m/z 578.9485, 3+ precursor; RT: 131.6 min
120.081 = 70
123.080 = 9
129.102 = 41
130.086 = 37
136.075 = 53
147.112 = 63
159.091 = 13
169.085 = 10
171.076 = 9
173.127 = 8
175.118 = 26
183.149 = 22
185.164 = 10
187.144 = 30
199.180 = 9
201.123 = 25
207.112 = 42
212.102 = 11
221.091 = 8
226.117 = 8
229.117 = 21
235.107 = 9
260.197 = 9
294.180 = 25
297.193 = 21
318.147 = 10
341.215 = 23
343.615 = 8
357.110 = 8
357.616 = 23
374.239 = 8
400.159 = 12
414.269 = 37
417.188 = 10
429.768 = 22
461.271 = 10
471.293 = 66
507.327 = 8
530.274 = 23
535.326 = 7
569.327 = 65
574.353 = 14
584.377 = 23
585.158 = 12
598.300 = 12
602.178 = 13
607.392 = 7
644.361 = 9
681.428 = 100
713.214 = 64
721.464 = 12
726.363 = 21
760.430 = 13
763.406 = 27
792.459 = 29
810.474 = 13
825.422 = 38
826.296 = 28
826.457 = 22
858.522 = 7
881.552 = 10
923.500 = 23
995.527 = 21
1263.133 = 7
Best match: M[+15.9949]GLVDQLVEPLGPGIK with an iron(III) ion in place of three protons (+52.911 Da) (unlocalised) - 0.90
From protein: Trifunctional enzyme subunit alpha, mitochondrial (Hadha, Q8BMS1) | Location: 215-230 | Species: Mus musculus | Measured neutral mass: 1733.824 Da
Annotation: {"681.428": "y7", "471.293": "y5", "713.214": "b6", "147.112": "y1", "129.102": "y1-H2O", "414.269": "y4", "130.086": "y1-NH3", "792.459": "y8-H2O", "826.296": "b7", "341.215": "y7^2", "584.377": "y6", "810.474": "y8", "585.158": "b5", "212.102": "internal-GPG", "318.147": "b3", "260.197": "y2", "535.326": "internal-PLGPGI"}

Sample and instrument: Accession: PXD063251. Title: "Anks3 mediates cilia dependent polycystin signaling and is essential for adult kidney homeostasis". Organism: Mus musculus. Recorded for this sample: strain: Pkd1 flox/flox; Pax8rtTA; TetOCre; material: primary kidney cell culture; extract: anti-Anks3 immunoprecipitate, 75 kDa gel band. Proteolysis: trypsin. What were the spectra measured on? Q Exactive Plus.